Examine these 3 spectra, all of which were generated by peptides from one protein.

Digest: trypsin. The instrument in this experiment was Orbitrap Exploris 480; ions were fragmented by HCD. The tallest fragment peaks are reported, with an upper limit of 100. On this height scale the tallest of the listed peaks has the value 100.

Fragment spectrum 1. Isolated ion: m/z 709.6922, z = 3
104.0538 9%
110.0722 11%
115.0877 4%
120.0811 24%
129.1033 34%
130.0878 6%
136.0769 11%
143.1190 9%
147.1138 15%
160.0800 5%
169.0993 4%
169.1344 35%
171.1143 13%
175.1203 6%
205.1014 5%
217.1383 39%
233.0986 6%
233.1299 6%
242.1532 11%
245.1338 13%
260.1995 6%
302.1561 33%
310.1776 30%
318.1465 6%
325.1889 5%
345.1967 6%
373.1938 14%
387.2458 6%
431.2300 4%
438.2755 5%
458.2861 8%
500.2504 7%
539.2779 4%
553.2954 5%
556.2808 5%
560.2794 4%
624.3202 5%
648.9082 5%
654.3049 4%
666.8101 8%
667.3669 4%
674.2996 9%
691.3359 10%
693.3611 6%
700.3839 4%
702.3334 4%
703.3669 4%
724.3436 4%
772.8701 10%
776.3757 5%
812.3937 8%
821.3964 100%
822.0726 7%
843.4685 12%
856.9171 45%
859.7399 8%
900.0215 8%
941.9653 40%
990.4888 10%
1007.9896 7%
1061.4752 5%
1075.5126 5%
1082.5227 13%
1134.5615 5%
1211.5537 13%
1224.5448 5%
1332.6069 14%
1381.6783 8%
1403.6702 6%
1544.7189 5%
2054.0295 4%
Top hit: LMGLAPYGIEGSERVEDYK (0.99)
Peak annotations: 821.3964: y14++, 856.9171: y15++, 941.9653: y17++, 217.1383: a2, 129.1033: y1-H2O, 302.1561: b3, 310.1776: y2, 147.1138: y1, 373.1938: internal-MGLA, 171.1143: internal-GL, 245.1338: b2, 1082.5227: y9, 1211.5537: y10, 136.0769: immonium Y, 242.1532: internal-GLA, 691.3359: y12++, 772.8701: y13++, 104.0538: immonium M, 143.1190: internal-GL-CO, 1381.6783: y12, 812.3937: y14-H2O++, 500.2504: internal-RVED, 130.0878: y1-NH3, 318.1465: internal-PYG, 1544.7189: y13, 560.2794: internal-PYGIE, 654.3049: y11-NH3++, 169.0993: internal-AP, 431.2300: internal-PYGI

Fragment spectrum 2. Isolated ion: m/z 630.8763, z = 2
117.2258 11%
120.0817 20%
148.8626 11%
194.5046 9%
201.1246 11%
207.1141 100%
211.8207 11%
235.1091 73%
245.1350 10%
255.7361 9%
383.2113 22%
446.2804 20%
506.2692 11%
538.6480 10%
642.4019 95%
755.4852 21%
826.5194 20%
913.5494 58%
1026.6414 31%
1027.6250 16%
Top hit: SFLSAIPVWIK (0.99)
Peak annotations: 207.1141: a2, 642.4019: y5, 235.1091: b2, 913.5494: y8, 1026.6414: y9, 383.2113: internal-PVW, 755.4852: y6, 120.0817: immonium F, 826.5194: y7, 446.2804: y3, 506.2692: b5, 201.1246: internal-LS

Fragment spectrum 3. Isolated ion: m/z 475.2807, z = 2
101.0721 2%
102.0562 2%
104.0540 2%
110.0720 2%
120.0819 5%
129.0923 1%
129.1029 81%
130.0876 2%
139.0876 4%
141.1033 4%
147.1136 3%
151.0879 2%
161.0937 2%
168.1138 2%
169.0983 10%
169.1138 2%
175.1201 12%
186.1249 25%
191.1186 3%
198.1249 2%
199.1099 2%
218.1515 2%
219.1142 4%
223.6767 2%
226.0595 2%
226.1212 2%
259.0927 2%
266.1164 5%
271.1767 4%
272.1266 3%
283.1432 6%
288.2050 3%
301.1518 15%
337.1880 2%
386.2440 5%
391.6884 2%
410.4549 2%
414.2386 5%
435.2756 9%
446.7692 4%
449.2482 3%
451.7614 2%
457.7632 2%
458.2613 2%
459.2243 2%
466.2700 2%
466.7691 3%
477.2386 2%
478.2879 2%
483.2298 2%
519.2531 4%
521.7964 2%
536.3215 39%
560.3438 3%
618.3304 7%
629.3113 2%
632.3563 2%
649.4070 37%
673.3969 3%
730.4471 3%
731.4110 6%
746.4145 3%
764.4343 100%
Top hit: GKDITFLR (0.99)
Peak annotations: 764.4343: y6, 536.3215: y4, 649.4070: y5, 186.1249: b2, 301.1518: b3, 175.1201: y1, 169.0983: b2-NH3, 435.2756: y3, 283.1432: b3-H2O, 414.2386: b4, 120.0819: immonium F, 386.2440: a4, 446.7692: y7++, 271.1767: y2-NH3, 466.7691: precursor-NH3++, 288.2050: y2, 458.2613: internal-KDIT, 199.1099: b4-NH3++, 466.2700: precursor-H2O++, 477.2386: internal-DITF, 168.1138: b2-H2O

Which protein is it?
Carbamoyltransferase (C3Y92_00980, A0A4P6HG22, Solidesulfovibrio carbinolicus).

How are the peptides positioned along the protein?
SFLSAIPVWIK (92-102), GKDITFLR (168-175), LMGLAPYGIEGSERVEDYK (205-223).

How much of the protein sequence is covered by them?
38 out of 621 residues (6%).